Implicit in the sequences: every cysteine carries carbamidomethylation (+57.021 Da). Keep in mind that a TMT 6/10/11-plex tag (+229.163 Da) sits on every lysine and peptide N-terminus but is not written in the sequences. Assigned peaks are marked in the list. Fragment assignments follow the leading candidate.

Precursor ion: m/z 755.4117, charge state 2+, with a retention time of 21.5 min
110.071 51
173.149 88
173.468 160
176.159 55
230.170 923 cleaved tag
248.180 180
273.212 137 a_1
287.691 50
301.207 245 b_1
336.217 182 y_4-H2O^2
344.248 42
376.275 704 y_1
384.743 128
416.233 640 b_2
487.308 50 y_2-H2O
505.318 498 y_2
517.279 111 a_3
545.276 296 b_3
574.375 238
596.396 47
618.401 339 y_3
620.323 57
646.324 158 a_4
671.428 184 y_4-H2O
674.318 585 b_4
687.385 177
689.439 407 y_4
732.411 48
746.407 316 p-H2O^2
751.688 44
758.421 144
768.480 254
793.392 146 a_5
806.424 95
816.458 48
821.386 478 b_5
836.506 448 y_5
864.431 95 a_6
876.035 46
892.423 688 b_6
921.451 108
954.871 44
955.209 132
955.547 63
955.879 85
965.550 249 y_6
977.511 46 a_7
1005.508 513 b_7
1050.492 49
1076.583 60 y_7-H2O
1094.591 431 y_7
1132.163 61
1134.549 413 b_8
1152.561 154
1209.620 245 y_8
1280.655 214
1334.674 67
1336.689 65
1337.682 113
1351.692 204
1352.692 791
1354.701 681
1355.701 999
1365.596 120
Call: ADEEFAIEK (prob. 99%)
Elemental formula: C62[13C]8H110N12[15N]2O22
Monoisotopic mass: 1508.8128 Da
Share of listed intensity explained: 62%
Protein: Vacuolar ATP synthase subunit e-like protein (CTHT_0012830, G0S198)
Residues: 38-46
Organism: Chaetomium thermophilum
Stretches of unproven order: none

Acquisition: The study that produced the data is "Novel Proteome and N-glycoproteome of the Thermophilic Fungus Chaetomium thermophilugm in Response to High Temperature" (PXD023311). Species: Thermochaetoides thermophila. Conditions of this sample: strain: CGMCC 3.17990; material: mycelium; medium: CCM medium; time: 3 days growth; temperature: 30, 50 and 55 °C mixed in one TMT set; fraction: 1. Digest: trypsin. MS2 spectra: HCD, acquired on Q Exactive Plus.